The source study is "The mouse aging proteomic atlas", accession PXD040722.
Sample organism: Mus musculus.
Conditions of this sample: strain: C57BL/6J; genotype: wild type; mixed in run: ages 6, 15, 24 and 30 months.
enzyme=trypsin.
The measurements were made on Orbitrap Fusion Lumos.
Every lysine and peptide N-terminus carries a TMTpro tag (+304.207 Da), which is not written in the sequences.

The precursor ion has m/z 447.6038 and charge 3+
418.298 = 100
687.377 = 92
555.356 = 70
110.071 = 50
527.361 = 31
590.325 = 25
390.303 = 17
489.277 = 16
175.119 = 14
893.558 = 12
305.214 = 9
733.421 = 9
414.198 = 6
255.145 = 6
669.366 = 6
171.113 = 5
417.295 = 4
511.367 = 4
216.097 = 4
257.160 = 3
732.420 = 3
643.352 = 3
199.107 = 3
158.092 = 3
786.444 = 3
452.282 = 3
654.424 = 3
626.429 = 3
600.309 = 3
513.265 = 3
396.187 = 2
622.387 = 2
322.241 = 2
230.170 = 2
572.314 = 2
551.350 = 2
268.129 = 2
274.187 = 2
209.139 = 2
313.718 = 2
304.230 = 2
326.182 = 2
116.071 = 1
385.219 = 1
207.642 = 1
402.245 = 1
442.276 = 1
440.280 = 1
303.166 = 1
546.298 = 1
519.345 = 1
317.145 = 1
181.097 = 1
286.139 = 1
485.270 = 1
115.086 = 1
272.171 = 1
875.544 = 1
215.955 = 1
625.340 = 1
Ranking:
* LHVPTSQVR - very strong
Modified residues: only the fixed ones
Molecular formula: C53[13C]7H102N16[15N]2O16
Calculated mass: 1339.7897 Da
Explained intensity: 85%
Bond coverage: 8 of 8
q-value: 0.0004
Neutral mass: 1339.790 Da
Stretches of unproven order: none
Peak labels:
418.298 = 100 (b1)
687.377 = 92 (y6)
555.356 = 70 (b2)
110.071 = 50 (H immonium)
527.361 = 31 (a2)
590.325 = 25 (y5)
390.303 = 17 (a1)
489.277 = 16 (y4)
175.119 = 14 (y1)
893.558 = 12 (?)
305.214 = 9 (tag ion)
733.421 = 9 (?)
414.198 = 6 (internal PTSQ)
255.145 = 6 (?)
669.366 = 6 (y6-H2O)
171.113 = 5 (internal PT-CO)
417.295 = 4 (?)
511.367 = 4 (?)
216.097 = 4 (internal SQ)
257.160 = 3 (y2-NH3)
732.420 = 3 (?)
643.352 = 3 (?)
199.107 = 3 (internal PT)
158.092 = 3 (y1-NH3)
786.444 = 3 (y7)
452.282 = 3 (?)
654.424 = 3 (b3)
626.429 = 3 (a3)
600.309 = 3 (?)
513.265 = 3 (internal PTSQV)
396.187 = 2 (?)
622.387 = 2 (?)
322.241 = 2 (?)
230.170 = 2 (?)
572.314 = 2 (y5-H2O)
551.350 = 2 (?)
268.129 = 2 (internal PTS-H2O)
274.187 = 2 (y2)
209.139 = 2 (?)
313.718 = 2 (?)
304.230 = 2 (?)
326.182 = 2 (?)
116.071 = 1 (?)
385.219 = 1 (y3-NH3)
207.642 = 1 (?)
402.245 = 1 (y3)
442.276 = 1 (?)
440.280 = 1 (?)
303.166 = 1 (?)
546.298 = 1 (?)
519.345 = 1 (?)
317.145 = 1 (internal TSQ)
181.097 = 1 (internal PT-H2O)
286.139 = 1 (internal PTS)
485.270 = 1 (?)
115.086 = 1 (?)
272.171 = 1 (?)
875.544 = 1 (?)
215.955 = 1 (?)
625.340 = 1 (?)